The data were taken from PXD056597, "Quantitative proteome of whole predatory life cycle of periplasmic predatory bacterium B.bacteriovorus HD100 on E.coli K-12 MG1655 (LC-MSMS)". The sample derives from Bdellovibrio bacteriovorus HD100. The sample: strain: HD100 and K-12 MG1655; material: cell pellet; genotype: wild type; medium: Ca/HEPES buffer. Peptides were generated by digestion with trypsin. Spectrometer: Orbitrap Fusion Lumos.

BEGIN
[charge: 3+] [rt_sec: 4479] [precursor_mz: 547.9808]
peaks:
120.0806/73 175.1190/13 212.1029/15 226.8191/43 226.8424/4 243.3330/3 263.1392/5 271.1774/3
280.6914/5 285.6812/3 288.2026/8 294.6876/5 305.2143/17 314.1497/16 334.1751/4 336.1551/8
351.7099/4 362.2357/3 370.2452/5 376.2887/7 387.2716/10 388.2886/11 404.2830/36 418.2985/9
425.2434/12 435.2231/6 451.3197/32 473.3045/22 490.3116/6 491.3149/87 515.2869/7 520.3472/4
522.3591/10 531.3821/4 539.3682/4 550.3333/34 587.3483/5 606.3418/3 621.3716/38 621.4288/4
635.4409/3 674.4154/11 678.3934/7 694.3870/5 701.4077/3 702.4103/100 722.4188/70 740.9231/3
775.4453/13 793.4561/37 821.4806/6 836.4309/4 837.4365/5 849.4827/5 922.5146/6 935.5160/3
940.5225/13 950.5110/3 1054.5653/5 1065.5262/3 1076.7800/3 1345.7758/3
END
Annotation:
y1	175.1190
y2	288.2026
y3	387.2716
y4	550.3333
y5	621.3716
y6	722.4188
y7	793.4561
y8	940.5225
y9	1054.5653
b1	404.2830
b2	491.3149
b4	702.4103
b5	849.4827
y2-NH3	271.1774
y3-NH3	370.2452
y7-H2O	775.4453
y8-H2O	922.5146
b2-H2O	473.3045
a1	376.2887
a4	674.4154
a5	821.4806
int. PN	212.1029
int. YV	263.1392
int. AYV	334.1751
int. TAY	336.1551
int. TAYV	435.2231
F immonium	120.0806
whole tag	305.2143
Likeliest peptide: [+304.2071]-VSPNFATAYVIR, probability 99%
PTMs: a TMTpro tag on the N-terminus; Precursor error: -0.3 ppm; Matched intensity: 73%; Measured neutral mass: 1640.921 Da